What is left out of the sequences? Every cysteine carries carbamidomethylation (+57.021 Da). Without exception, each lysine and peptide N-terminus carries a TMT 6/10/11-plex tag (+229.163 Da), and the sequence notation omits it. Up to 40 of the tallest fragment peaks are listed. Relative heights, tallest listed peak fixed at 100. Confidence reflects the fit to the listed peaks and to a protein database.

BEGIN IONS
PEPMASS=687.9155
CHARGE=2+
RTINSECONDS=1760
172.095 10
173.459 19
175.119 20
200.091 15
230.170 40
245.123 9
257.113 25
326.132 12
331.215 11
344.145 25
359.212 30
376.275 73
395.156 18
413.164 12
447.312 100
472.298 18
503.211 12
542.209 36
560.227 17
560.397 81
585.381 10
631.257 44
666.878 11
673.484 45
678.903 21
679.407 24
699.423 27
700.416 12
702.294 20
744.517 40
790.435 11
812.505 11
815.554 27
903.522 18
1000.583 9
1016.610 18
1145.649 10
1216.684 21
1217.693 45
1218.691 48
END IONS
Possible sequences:
1) EILNLTSLSR [strong, 90%]
Modifications: only the fixed ones; Error: +6.1 ppm; Matched intensity: 26%; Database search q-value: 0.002
Interpreted peaks: 175.12 y1, 230.17 tag ion, 245.12 y2-NH3, 331.22 a1, 359.21 b1, 472.30 b2, 585.38 b3, 678.90 precursor-H2O++, 679.41 precursor-NH3++, 699.42 b4, 790.44 y7, 812.51 b5, 903.52 y8, 1000.58 b7, 1016.61 y9

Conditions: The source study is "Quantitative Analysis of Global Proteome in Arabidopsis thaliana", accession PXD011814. The sample was taken from Arabidopsis thaliana. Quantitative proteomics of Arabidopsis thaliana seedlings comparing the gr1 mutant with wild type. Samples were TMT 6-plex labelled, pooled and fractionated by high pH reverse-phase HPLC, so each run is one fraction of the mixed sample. Experimental condition: material: seedling. Proteins were cut into peptides with trypsin. The measurements used Q Exactive as the mass spectrometer and HCD for fragmentation.